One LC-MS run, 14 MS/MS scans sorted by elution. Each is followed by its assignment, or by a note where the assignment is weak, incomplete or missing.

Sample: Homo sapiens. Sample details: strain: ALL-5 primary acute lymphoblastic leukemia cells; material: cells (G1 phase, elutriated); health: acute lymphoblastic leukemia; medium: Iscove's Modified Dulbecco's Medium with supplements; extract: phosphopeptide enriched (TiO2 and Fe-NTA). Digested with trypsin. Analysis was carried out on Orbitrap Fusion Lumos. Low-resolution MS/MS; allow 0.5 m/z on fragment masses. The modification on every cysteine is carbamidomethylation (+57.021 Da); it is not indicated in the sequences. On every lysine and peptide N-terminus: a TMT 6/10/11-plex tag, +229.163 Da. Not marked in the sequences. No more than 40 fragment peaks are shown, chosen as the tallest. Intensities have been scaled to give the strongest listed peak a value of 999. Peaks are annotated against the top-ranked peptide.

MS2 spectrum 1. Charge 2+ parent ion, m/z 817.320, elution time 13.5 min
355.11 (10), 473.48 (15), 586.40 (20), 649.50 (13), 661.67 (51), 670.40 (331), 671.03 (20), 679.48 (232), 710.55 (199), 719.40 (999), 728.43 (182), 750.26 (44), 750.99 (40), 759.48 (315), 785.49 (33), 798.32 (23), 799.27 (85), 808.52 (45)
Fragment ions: [(808.52, "prec-H2O^2"), (586.40, "b(4)-H3PO4"), (473.48, "b(3)-H3PO4")]
Proposed peptide: S(ph)SSLGS(ph)NRS(ph)NR
Confidence in the match: long shot
Could also be: SS(ph)SLGS(ph)NRS(ph)NR (long shot); SSS(ph)LGS(ph)NRS(ph)NR (long shot)
Precursor neutral mass: 1632.625 Da

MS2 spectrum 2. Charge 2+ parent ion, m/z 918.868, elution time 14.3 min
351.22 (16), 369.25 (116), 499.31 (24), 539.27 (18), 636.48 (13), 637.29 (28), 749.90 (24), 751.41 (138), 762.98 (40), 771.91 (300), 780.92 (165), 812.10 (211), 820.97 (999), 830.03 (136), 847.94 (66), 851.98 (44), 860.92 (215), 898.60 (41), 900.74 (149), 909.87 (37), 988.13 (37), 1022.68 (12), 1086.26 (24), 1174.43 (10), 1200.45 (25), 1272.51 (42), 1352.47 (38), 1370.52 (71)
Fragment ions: [(751.41, "b(4)"), (369.25, "y(3)"), (1370.52, "b(9)-H3PO4"), (909.87, "prec-H2O^2"), (637.29, "y(5)"), (1200.45, "b(7)"), (499.31, "b(2)"), (1086.26, "y(8)"), (539.27, "y(5)-H3PO4"), (351.22, "y(3)-H2O"), (636.48, "b(3)")]
Proposed peptide: IRHDS(ph)S(ph)DTS(ph)PPR
Confidence in the match: very likely
From protein: BUD13 homolog (BUD13, Q9BRD0) | Species: Homo sapiens | Precursor neutral mass: 1835.721 Da

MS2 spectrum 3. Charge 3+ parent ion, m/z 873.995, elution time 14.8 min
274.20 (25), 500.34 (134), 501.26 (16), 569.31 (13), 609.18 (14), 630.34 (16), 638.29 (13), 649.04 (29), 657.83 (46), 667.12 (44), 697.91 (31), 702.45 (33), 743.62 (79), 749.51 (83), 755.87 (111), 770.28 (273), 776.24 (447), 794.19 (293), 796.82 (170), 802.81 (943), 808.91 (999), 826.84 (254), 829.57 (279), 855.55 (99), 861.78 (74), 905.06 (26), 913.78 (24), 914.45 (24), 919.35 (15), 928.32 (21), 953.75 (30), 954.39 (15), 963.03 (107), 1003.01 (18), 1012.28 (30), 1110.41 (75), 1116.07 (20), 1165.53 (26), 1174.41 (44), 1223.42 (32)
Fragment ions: [(794.19, "b(12)-H3PO4^2"), (500.34, "y(4)"), (755.87, "y(11)^2"), (1110.41, "b(8)"), (861.78, "y(13)^2"), (667.12, "y(5)"), (1174.41, "b(18)-H3PO4^2"), (702.45, "b(10)^2"), (1223.42, "b(18)^2"), (274.20, "y(2)"), (928.32, "b(14)-H3PO4^2"), (630.34, "b(4)"), (501.26, "y(4)+i"), (569.31, "y(5)-H3PO4")]
Proposed peptide: GQSQTS(ph)PDHRS(ph)DTS(ph)S(ph)PEVR
Confidence in the match: toss-up
Could also be: GQSQT(ph)SPDHRS(ph)DTS(ph)S(ph)PEVR (long shot); GQSQTS(ph)PDHRS(ph)DT(ph)SS(ph)PEVR (long shot); GQS(ph)QTSPDHRS(ph)DTS(ph)S(ph)PEVR (long shot)
From protein: Serine/arginine repetitive matrix protein 2 (SRRM2, Q9UQ35) | Species: Homo sapiens | Precursor neutral mass: 2618.963 Da

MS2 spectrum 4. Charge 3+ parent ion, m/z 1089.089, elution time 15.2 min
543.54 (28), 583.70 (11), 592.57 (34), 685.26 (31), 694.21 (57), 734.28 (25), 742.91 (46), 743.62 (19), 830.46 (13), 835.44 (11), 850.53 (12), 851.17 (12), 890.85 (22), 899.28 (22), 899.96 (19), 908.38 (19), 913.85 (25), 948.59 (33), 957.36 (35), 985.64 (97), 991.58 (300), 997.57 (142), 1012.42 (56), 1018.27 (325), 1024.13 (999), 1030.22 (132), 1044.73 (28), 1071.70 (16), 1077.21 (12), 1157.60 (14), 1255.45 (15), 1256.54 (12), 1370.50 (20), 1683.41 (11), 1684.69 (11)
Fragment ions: [(694.21, "y(14)-H3PO4^2"), (742.91, "y(14)^2"), (957.36, "y(18)-H3PO4^2"), (592.57, "y(11)^2"), (948.59, "y(17)^2"), (543.54, "y(11)-H3PO4^2"), (899.28, "y(17)-H3PO4^2"), (1370.50, "b(10)"), (1255.45, "b(9)"), (1157.60, "b(9)-H3PO4"), (1256.54, "b(9)+i")]
Proposed peptide: NNTAAET(ph)EDDES(ph)DGEDRGGGTSGS(ph)LRR
Confidence in the match: long shot
Could also be: NNTAAET(ph)EDDES(ph)DGEDRGGGTS(ph)GSLRR (long shot); NNTAAET(ph)EDDES(ph)DGEDRGGGT(ph)SGSLRR (long shot)
Precursor neutral mass: 3264.245 Da

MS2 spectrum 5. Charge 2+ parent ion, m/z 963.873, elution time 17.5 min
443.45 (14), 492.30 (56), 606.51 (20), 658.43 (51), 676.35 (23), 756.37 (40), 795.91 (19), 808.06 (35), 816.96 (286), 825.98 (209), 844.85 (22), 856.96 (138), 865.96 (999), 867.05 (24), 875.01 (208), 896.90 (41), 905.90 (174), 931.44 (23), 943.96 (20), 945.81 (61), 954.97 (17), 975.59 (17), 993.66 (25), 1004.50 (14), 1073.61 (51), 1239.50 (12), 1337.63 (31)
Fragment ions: [(492.30, "y(4)"), (658.43, "y(6)-H3PO4"), (1073.61, "b(8)-H3PO4"), (756.37, "y(6)"), (1337.63, "b(10)-H3PO4"), (676.35, "a(4)"), (606.51, "b(4)-H3PO4"), (1004.50, "b(7)"), (443.45, "b(3)-H3PO4")]
Proposed peptide: SGS(ph)YSGRS(ph)PS(ph)PYGR
Confidence in the match: long shot
Could also be: S(ph)GSYSGRS(ph)PS(ph)PYGR (long shot); SGSYS(ph)GRS(ph)PS(ph)PYGR (long shot)
Precursor neutral mass: 1925.731 Da

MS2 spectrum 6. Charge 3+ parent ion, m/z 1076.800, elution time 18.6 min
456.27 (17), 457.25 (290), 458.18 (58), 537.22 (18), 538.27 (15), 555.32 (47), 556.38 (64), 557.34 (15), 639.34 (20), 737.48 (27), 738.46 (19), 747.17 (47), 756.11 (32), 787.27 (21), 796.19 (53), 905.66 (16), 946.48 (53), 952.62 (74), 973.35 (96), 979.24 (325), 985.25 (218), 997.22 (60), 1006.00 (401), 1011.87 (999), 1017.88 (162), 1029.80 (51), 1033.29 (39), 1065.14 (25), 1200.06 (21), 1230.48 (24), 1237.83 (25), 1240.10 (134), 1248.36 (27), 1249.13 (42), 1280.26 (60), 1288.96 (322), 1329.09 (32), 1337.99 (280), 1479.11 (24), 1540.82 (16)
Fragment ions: nothing assigned
Proposed peptide: not identified
Precursor neutral mass: 3227.378 Da

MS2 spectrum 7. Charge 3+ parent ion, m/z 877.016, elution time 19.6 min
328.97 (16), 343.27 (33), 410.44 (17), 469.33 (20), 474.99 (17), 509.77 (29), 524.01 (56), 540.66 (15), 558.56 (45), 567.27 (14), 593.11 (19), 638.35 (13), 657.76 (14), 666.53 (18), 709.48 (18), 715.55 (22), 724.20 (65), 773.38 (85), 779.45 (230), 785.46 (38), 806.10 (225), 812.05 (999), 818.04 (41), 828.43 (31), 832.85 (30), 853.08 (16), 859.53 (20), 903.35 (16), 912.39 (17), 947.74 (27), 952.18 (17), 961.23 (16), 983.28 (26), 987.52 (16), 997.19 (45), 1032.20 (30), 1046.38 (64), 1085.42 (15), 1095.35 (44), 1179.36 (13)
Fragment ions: [(724.20, "b(8)-H3PO4^2"), (1046.38, "b(4)"), (524.01, "b(4)^2"), (558.56, "b(5)-H3PO4^2"), (1095.35, "b(15)-H3PO4^2"), (343.27, "y(3)"), (1032.20, "b(13)^2"), (947.74, "b(12)-H3PO4^2"), (983.28, "b(13)-H3PO4^2"), (715.55, "b(7)^2"), (469.33, "y(5)-H3PO4"), (1085.42, "y(10)")]
Proposed peptide: KS(ph)YES(ph)SEDCSEAAGS(ph)PAR
Confidence in the match: likely
Could also be: KS(ph)YESS(ph)EDCSEAAGS(ph)PAR (long shot)
From protein: RNA demethylase ALKBH5 (ALKBH5, Q6P6C2) | Species: Homo sapiens | Precursor neutral mass: 2628.026 Da

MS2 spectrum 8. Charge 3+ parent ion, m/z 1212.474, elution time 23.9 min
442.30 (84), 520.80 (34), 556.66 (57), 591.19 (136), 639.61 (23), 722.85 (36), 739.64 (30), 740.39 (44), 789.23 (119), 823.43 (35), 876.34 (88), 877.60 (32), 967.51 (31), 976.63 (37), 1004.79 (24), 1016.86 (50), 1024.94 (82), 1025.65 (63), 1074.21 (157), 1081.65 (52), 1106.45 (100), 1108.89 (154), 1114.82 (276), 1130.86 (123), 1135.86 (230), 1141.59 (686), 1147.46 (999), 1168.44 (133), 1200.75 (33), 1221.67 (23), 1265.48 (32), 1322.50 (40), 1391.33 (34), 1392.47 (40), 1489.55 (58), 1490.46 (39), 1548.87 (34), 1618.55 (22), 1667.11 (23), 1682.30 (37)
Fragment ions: [(1074.21, "b(16)^2"), (1108.89, "b(17)-H3PO4^2"), (591.19, "b(9)-H3PO4^2"), (1130.86, "y(18)^2"), (789.23, "y(6)"), (1106.45, "y(9)"), (876.34, "y(7)"), (442.30, "b(2)"), (1024.94, "b(16)-H3PO4^2"), (1489.55, "y(12)"), (1016.86, "b(15)^2"), (1322.50, "y(11)"), (1392.47, "y(23)-H3PO4^2"), (1490.46, "y(12)+i"), (1682.30, "b(27)-H3PO4^2"), (722.85, "b(11)-H3PO4^2"), (823.43, "b(13)-H3PO4^2"), (520.80, "b(7)^2"), (1265.48, "b(19)^2"), (967.51, "b(15)-H3PO4^2"), (1667.11, "b(26)^2"), (1221.67, "y(10)"), (1618.55, "b(26)-H3PO4^2")]
Proposed peptide: LVPSEREAS(ph)PS(ph)NSCQDS(ph)TDTESNNEEQR
Confidence in the match: toss-up
Could also be: LVPSEREAS(ph)PSNS(ph)CQDS(ph)TDTESNNEEQR (long shot); LVPSEREAS(ph)PS(ph)NSCQDST(ph)DTESNNEEQR (long shot)
From protein: DNA-binding protein Ikaros (IKZF1, Q13422) | Species: Homo sapiens | Precursor neutral mass: 3634.400 Da

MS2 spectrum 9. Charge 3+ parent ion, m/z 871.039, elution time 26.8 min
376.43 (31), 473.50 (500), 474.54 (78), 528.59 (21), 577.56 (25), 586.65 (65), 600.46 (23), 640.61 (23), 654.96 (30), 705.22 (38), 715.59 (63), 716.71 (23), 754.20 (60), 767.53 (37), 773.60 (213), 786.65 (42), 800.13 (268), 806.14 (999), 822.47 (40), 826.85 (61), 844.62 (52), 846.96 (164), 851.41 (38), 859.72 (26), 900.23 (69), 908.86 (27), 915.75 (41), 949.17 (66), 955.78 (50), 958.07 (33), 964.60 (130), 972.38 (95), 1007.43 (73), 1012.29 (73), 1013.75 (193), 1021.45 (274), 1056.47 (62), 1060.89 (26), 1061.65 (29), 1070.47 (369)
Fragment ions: [(473.50, "y(2)"), (1013.75, "b(14)^2 or y(14)-NH3^2"), (964.60, "b(14)-H3PO4^2"), (474.54, "y(2)+i"), (900.23, "b(13)-H3PO4^2"), (586.65, "y(3)"), (715.59, "y(4)"), (754.20, "b(11)-H3PO4^2"), (844.62, "y(5)"), (376.43, "y(1)"), (654.96, "b(9)^2"), (577.56, "b(8)-H3PO4^2"), (716.71, "y(4)+i"), (600.46, "b(4)-H3PO4")]
Proposed peptide: TAS(ph)ETRS(ph)EGS(ph)EYEEIPK
Confidence in the match: long shot
Could also be: TASET(ph)RS(ph)EGS(ph)EYEEIPK (long shot); TAS(ph)ET(ph)RSEGS(ph)EYEEIPK (long shot); T(ph)ASETRS(ph)EGS(ph)EYEEIPK (long shot)
Precursor neutral mass: 2610.095 Da

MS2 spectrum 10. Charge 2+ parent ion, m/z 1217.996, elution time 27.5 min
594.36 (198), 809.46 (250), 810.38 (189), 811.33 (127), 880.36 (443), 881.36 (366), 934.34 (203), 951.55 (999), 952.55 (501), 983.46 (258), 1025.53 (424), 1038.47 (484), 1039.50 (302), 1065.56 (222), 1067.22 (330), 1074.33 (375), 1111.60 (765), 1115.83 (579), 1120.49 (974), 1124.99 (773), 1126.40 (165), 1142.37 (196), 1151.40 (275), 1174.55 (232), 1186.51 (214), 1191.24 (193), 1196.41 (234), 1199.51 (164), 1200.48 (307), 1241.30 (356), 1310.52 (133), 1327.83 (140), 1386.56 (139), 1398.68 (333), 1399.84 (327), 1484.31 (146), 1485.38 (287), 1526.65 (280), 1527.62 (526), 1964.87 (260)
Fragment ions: nothing assigned
Proposed peptide: no confident match
Precursor neutral mass: 2433.977 Da

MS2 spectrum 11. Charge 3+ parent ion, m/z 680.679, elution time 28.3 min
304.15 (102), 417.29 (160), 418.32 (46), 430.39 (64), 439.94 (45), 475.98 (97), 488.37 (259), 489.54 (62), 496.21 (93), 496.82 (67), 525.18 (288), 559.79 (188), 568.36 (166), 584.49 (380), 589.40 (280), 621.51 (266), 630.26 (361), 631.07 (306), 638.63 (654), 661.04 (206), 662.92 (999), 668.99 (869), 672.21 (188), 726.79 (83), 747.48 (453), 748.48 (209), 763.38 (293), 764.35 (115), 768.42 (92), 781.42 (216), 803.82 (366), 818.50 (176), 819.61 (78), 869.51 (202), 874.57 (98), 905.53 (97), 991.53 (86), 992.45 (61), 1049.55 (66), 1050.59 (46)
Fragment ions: [(638.63, "b(11)-H2O^2"), (747.48, "y(7)"), (630.26, "y(13)^2"), (763.38, "b(5)-H2O or b(15)-H3PO4^2"), (589.40, "y(5)"), (621.51, "y(13)-H2O^2"), (488.37, "y(4)"), (781.42, "b(5)"), (748.48, "y(7)+i"), (818.50, "y(8)"), (568.36, "b(9)^2"), (417.29, "y(3)"), (304.15, "y(2)"), (905.53, "y(9)"), (991.53, "b(7)"), (726.79, "b(13)^2"), (819.61, "y(8)+i"), (496.82, "y(10)^2"), (1049.55, "y(11)"), (430.39, "b(2)"), (489.54, "y(4)+i"), (1050.59, "y(11)+i"), (418.32, "y(3)+i"), (439.94, "b(6)^2")]
Proposed peptide: SLS(ph)PSPLGSSAASTALER
Confidence in the match: likely
Could also be: SLSPS(ph)PLGSSAASTALER (long shot)
From protein: F-BAR domain only protein 1 (FCHO1, O14526) | Species: Homo sapiens | Precursor neutral mass: 2039.015 Da

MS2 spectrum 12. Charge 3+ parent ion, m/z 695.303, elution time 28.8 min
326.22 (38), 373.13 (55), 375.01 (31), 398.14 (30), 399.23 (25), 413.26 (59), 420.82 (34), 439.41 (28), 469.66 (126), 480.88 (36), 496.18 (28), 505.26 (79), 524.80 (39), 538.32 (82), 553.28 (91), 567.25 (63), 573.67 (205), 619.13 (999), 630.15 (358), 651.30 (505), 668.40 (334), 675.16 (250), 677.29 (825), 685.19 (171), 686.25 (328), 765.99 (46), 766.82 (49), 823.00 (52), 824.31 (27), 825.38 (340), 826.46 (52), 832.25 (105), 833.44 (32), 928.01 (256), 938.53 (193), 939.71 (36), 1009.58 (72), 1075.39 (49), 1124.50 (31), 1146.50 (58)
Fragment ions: [(651.30, "y(5)"), (630.15, "y(10)^2"), (825.38, "b(5)"), (668.40, "b(10)-H3PO4^2"), (573.67, "y(9)^2"), (938.53, "b(6)"), (469.66, "b(6)^2"), (832.25, "y(6)"), (553.28, "y(5)-H3PO4"), (538.32, "y(8)^2"), (505.26, "b(7)^2"), (1009.58, "b(7)"), (1146.50, "y(9)"), (373.13, "y(3)"), (826.46, "b(5)+i"), (1075.39, "y(8)"), (765.99, "b(11)^2"), (524.80, "y(9)-H3PO4^2"), (326.22, "y(5)^2"), (939.71, "b(6)+i"), (480.88, "y(7)^2"), (833.44, "y(6)+i"), (1124.50, "b(8)")]
Proposed peptide: TDS(ph)VIIADQT(ph)PT(ph)PTR
Confidence in the match: toss-up
Could also be: T(ph)DSVIIADQT(ph)PT(ph)PTR (toss-up)
From protein: Cyclic AMP-dependent transcription factor ATF-7 (ATF7, P17544) | Species: Homo sapiens | Precursor neutral mass: 2082.887 Da

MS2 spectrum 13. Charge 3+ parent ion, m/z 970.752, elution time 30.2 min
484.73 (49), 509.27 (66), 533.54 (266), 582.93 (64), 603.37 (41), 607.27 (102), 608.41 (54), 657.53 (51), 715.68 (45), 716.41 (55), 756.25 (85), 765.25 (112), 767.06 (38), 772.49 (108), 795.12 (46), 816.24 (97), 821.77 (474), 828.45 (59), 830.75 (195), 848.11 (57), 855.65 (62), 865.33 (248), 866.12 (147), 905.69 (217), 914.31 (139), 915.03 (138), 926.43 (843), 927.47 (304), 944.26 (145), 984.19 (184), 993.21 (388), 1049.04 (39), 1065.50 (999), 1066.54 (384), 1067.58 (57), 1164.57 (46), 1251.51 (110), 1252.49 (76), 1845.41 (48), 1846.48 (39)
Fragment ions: [(1065.50, "y(9)"), (926.43, "b(6)"), (821.77, "b(13)-H2O^2"), (993.21, "y(18)^2"), (1066.54, "y(9)+i"), (927.47, "b(6)+i"), (865.33, "b(14)-H2O^2 or b(14)-NH3^2"), (830.75, "b(13)^2"), (984.19, "y(18)-H2O^2"), (944.26, "y(17)^2 or y(18)-H3PO4^2"), (914.31, "b(15)-H2O^2"), (765.25, "b(12)-H2O^2 or b(12)-NH3^2"), (1251.51, "y(11)"), (607.27, "y(5)"), (756.25, "y(7)-H3PO4"), (1252.49, "y(11)+i"), (509.27, "y(5)-H3PO4"), (582.93, "y(10)^2"), (828.45, "b(6)-H3PO4"), (608.41, "y(5)+i"), (1164.57, "y(10)"), (767.06, "y(6)")]
Proposed peptide: SM(ox)VS(ph)PVPS(ph)PTGTISVPNSCPAS(ph)PR
Confidence in the match: toss-up
Could also be: SM(ox)VS(ph)PVPSPT(ph)GTISVPNSCPAS(ph)PR (long shot); S(ph)M(ox)VSPVPS(ph)PTGTISVPNSCPAS(ph)PR (long shot); SM(ox)VS(ph)PVPSPTGT(ph)ISVPNSCPAS(ph)PR (long shot)
Precursor neutral mass: 2909.234 Da

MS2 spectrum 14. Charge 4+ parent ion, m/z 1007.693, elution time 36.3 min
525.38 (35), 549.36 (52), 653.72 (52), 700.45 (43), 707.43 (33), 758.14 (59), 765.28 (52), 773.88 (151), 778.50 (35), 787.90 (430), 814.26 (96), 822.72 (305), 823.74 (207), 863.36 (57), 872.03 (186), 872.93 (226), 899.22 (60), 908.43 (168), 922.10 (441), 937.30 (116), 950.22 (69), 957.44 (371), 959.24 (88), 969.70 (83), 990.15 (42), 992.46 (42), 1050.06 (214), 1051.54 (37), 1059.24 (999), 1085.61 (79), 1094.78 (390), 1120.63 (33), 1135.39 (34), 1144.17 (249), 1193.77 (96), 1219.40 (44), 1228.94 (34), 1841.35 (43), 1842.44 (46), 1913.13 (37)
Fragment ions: [(872.03, "b(14)^2"), (937.30, "y(8)"), (765.28, "b(5)"), (549.36, "y(4)"), (992.46, "b(8)-H3PO4"), (707.43, "y(6)")]
Proposed peptide: LAS(ph)PSGS(ph)TSS(ph)GLEVVAPEGTSAPGGGPGTLDDSATICR
Confidence in the match: long shot
Could also be: LAS(ph)PSGS(ph)TS(ph)SGLEVVAPEGTSAPGGGPGTLDDSATICR (long shot); LAS(ph)PS(ph)GSTSS(ph)GLEVVAPEGTSAPGGGPGTLDDSATICR (long shot); LAS(ph)PSGSTS(ph)S(ph)GLEVVAPEGTSAPGGGPGTLDDSATICR (long shot)
Precursor neutral mass: 4026.743 Da